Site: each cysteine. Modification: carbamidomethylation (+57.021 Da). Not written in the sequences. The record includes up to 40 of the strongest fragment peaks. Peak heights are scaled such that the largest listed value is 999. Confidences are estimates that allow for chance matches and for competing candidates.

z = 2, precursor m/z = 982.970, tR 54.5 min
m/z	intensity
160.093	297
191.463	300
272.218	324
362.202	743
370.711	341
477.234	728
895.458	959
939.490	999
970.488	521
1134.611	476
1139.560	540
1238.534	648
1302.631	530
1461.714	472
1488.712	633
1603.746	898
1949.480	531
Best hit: AVTELGRPDAEYWN[+0.9840]SQK (strong)
Chemical formula: C86H129N23O30; Theoretical neutral mass: 1963.9276 Da; Intensity explained: 58%; Bond coverage: 6 of 16; Measured neutral mass: 1963.925 Da; Order taken from the database: A1-R7, P8-D9, A10-E11, S15-K17
Matched peaks:
362.202 → y3
477.234 → y4
939.490 → b9
1139.560 → b11
1238.534 → y10
1302.631 → b12
1488.712 → b13
1603.746 → b14

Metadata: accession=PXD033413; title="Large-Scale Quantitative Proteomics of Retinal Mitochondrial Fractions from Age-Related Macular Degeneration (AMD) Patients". The sample is from Homo sapiens. Sample conditions: material: retinal pigment epithelium, organelle-enriched fraction; clinical group: no AMD (Minnesota Grading System stage 1). Proteolytic enzyme: trypsin. The instrument in this experiment was Orbitrap Fusion Lumos.